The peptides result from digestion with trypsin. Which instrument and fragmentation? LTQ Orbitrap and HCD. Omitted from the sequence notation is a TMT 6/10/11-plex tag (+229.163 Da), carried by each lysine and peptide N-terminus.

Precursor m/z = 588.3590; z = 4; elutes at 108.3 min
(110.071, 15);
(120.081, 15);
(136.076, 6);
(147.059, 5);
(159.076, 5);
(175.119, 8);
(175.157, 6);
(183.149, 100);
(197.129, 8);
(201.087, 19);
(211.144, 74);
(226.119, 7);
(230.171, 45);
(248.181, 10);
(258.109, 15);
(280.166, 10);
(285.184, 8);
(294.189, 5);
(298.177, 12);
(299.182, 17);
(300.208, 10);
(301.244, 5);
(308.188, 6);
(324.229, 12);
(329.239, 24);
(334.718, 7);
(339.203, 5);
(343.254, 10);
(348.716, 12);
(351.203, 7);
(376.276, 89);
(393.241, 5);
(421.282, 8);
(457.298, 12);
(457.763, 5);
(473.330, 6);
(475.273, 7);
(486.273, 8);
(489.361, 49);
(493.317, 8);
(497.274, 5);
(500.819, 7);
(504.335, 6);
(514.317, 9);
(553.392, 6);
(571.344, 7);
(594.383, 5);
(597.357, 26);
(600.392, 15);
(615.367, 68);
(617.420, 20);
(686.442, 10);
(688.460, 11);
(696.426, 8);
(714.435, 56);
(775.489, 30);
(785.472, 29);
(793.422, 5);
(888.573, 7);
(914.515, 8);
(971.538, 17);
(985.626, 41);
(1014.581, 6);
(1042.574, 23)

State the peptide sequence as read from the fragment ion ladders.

The neutral mass of the precursor (m/z 588.3590, 4+) is 2349.407 Da.

y ladder, read from the C-terminal end, beginning with water plus a proton (19.018):
y1 376.276: +357.258 = K(+229.16)
y2 489.361: +113.085 = L/I
y3 617.420: +128.059 = Q
y4 688.460: +71.040 = A
y5 775.489: +87.029 = S
y6 888.573: +113.084 = L/I
y7 985.626: +97.053 = P
The gap from the last y ion to the whole peptide (MH+) is 1364.79, which corresponds to an open gap

b ladder from the N-terminus, baseline proton = 1.007:
b1 329.239: +328.232 = V with the terminal +229.16
b2 457.298: +128.059 = Q
b3 514.317: +57.019 = G
b4 615.367: +101.050 = T
b5 714.435: +99.068 = V
b6 785.472: +71.037 = A
b7 914.515: +129.043 = E
b8 971.538: +57.023 = G
b9 1042.574: +71.036 = A

The complement of y 985.626 lies 323.22 from b 1042.574: an open gap

Combined: VQGTVAEGA(323.22 Da)PLSAQLK. These steps give only the mass of each gap. L is written for L/I.

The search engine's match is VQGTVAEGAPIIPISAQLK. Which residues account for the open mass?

- PII: calculated 323.221, observed 323.22
Whole peptide: calculated 2349.404 Da, measured 2349.407.

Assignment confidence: high, 99%
Ion assignments:
159.076,internal GT
183.149,internal PI-CO
201.087,internal AE
211.144,internal PI
226.119,internal GAP
230.171,tag ion
258.109,internal AEG
280.166,internal PIS-H2O
298.177,internal PIS
301.244,a1
324.229,internal PII
329.239,b1
339.203,internal GAPI
376.276,y1
421.282,internal PIIP
457.298,b2
489.361,y2
493.317,y7(2+)
497.274,internal PISAQ
514.317,b3
597.357,b4-H2O
600.392,y3-NH3
615.367,b4
617.420,y3
686.442,a5
688.460,y4
696.426,b5-H2O
714.435,b5
775.489,y5
785.472,b6
888.573,y6
914.515,b7
971.538,b8
985.626,y7
1014.581,a9
1042.574,b9